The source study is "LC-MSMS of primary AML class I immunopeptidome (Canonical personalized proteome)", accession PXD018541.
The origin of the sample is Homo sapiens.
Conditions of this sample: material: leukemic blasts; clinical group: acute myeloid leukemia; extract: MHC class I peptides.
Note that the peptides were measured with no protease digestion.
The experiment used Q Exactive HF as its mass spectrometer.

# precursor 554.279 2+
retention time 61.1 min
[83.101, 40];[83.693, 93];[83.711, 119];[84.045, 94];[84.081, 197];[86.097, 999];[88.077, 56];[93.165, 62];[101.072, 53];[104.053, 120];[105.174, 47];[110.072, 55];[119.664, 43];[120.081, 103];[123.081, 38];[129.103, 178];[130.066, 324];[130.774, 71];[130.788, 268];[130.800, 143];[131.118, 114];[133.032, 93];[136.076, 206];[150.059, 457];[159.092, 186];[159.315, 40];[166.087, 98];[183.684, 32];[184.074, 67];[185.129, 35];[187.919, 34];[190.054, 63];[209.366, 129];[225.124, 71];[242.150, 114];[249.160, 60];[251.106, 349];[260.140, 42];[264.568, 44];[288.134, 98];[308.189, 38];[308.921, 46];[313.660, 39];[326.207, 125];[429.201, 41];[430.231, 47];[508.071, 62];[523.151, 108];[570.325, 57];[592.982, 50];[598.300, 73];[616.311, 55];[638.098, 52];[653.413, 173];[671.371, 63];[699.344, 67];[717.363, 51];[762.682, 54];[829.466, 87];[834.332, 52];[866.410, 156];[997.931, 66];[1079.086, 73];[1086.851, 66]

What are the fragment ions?
150.059: y1
251.106: y2
866.410: y7
242.150: b2
570.325: b5
671.371: b6
225.124: b2-17
430.231: internal KEAT
84.045: immonium E-18
84.081: immonium K-17
86.097: immonium L/I
101.072: immonium Q
104.053: immonium M
159.092: immonium W

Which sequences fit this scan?
IQKEATWTM, probability 99%

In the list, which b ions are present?
b2, b5 and b6.

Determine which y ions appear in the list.
y1, y2 and y7.

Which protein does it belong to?
Importin subunit alpha-1 (KPNA2, P52292), residues 351 to 359.

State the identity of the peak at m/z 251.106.
Peak at m/z 251.106, assigned y2: the last 2 residues (TM), charge 1+.